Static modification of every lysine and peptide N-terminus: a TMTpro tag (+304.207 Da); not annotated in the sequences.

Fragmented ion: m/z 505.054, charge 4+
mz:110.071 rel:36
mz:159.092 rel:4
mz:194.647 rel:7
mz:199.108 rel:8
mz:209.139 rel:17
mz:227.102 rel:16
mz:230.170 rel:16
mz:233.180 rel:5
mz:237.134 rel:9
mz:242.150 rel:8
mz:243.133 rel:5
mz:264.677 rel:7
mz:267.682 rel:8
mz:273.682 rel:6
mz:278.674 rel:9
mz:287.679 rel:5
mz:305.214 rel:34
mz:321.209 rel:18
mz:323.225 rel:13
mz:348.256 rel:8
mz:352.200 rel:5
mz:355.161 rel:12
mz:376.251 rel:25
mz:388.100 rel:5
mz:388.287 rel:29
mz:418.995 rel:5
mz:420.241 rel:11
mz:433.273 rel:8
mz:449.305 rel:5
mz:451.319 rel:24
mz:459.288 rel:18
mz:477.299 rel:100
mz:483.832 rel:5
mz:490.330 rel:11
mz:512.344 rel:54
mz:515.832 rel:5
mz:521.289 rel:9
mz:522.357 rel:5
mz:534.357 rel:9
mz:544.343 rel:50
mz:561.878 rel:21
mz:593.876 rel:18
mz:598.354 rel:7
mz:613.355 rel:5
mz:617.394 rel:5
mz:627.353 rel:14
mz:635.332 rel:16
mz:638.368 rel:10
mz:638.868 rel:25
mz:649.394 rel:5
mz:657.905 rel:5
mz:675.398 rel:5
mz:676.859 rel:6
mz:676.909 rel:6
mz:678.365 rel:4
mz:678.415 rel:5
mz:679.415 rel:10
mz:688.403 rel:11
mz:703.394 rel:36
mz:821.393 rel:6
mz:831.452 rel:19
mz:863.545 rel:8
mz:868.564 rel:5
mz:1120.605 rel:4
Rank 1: ATPEQVGKM[+15.9949]K (0.99)
Theoretical neutral mass: 2016.1859 Da; Share of listed intensity explained: 52%; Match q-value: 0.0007; Protein: X-ray repair cross-complementing protein 6 (XRCC6, P12956); Residues: 454-463; Taxon: Homo sapiens; Measured neutral mass: 2016.187 Da; Specificity: one end was not made by the enzyme; Order not fixed by the main ion series: P3-E4
Peak assignments: b2 477.299 | y4-CH4SO²⁺ 512.344 | y4²⁺ 544.343 | b4 703.394 | intact tag 305.214 | b1 376.251 | y1 451.319 | y5-CH4SO²⁺ 561.878 | b5 831.452 | y5²⁺ 593.876 | b2-H2O 459.288 | internal PEQ 355.161 | y2-CH4SO 534.357 | a1 348.256 | y2 598.354 | a4 675.398 | y3-CH4SO²⁺ 483.832 | y6²⁺ 657.905 | y6-NH3²⁺ 649.394 | a2 449.305 | y3²⁺ 515.832

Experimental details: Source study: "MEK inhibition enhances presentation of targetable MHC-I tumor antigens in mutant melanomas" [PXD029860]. Source species: Homo sapiens. For digestion, trypsin was used. Precursors were fragmented using HCD; instrument: Orbitrap Exploris 480.